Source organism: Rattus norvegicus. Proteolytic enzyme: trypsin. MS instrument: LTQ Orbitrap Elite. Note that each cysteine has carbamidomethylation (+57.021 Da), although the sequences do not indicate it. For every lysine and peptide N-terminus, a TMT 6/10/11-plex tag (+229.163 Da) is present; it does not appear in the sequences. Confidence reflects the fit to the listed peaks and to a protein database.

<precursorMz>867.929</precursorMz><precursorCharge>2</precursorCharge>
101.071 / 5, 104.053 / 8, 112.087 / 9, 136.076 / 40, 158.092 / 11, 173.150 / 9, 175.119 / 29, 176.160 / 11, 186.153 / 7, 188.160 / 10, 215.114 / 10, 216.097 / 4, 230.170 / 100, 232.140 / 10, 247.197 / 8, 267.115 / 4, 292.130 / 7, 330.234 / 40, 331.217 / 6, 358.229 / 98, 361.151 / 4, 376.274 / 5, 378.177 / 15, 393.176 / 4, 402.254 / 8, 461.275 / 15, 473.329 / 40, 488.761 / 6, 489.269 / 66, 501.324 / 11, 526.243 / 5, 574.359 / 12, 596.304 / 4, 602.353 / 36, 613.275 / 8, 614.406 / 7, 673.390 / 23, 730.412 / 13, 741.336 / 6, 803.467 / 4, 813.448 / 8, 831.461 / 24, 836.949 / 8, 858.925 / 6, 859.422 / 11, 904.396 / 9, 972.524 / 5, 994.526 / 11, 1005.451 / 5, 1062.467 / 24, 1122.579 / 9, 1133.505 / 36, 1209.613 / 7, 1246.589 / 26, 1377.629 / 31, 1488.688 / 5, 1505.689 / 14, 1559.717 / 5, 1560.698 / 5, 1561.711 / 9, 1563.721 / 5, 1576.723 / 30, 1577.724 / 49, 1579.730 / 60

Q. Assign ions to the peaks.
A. 101.071 = Q immonium; 104.053 = M immonium; 112.087 = R-NH3 immonium; 136.076 = Y immonium; 158.092 = y1-NH3; 175.119 = y1; 215.114 = y2-NH3; 216.097 = int QS; 230.170 = whole tag; 232.140 = y2; 292.130 = int YQ; 330.234 = a1; 358.229 = b1; 378.177 = y3-NH3; 393.176 = int TYQ; 461.275 = a2; 489.269 = b2; 526.243 = y4; 574.359 = a3; 602.353 = b3; 613.275 = y5; 673.390 = b4; 730.412 = b5; 741.336 = y6; 803.467 = a6; 813.448 = b6-H2O; 831.461 = b6; 858.925 = precursor-H2O^2+; 859.422 = precursor-NH3^2+; 904.396 = y7; 994.526 = b7; 1005.451 = y8; 1062.467 = y9; 1122.579 = b8; 1133.505 = y10; 1209.613 = b9; 1246.589 = y11; 1377.629 = y12

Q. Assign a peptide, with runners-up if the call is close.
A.
1. QMIAGTYQSMYGR | high, 99%

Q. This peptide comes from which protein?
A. Annexin A10 (Anxa10, A0ABK0L9T9), residues 58 to 70 (not unique: other genes encoding it, 1).